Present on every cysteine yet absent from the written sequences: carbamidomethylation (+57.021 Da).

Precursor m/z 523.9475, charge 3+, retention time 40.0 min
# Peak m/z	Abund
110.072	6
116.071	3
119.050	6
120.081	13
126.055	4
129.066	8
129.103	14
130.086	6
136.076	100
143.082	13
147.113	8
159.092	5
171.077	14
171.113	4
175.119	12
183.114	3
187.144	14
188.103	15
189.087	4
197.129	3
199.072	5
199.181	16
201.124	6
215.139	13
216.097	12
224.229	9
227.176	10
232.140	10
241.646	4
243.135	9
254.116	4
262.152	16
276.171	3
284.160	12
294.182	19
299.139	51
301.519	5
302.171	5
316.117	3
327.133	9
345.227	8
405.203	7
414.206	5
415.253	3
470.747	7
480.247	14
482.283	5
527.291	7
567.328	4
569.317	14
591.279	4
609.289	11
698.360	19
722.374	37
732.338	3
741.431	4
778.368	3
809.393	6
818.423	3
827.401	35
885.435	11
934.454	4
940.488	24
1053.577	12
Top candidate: NTSTILIEESHLGR 99%
PTMs: none
Molecular formula: C66H112N20O24
Calculated monoisotopic mass: 1568.8158 Da
Matched intensity: 32%
Backbone bonds with an ion: 10 of 13
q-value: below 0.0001
Protein match: methylmalonyl-CoA mutase (OGH68_01715, A0ABY6I028)
Precursor neutral mass: 1568.821 Da
Order not shown by the fragments: N1-T2, S3-I5
Assignments: 827.401: y(7), 940.488: y(8), 698.360: y(6), 188.103: a(2), 569.317: y(5), 175.119: y(1), 284.160: internal STI-H2O, 1053.577: y(9), 216.097: b(2), 232.140: y(2), 345.227: y(3), 405.203: y(7)-H2O^2, 470.747: y(8)^2, 527.291: y(9)^2, 809.393: y(7)-H2O, 110.072: immonium H, 414.206: y(7)^2, 482.283: y(4), 199.072: b(2)-NH3, 302.171: internal STI, 241.646: y(4)^2, 415.253: internal STIL

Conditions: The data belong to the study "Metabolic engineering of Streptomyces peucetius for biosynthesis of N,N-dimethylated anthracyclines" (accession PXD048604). Sampled organism(s): Streptomyces peucetius subsp. caesius. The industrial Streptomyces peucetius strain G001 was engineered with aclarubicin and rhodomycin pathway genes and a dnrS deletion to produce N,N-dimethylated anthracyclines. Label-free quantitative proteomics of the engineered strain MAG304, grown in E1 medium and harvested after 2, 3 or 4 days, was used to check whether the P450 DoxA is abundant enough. Proteolysis: trypsin. Instrument and fragmentation method: Q Exactive HF, HCD.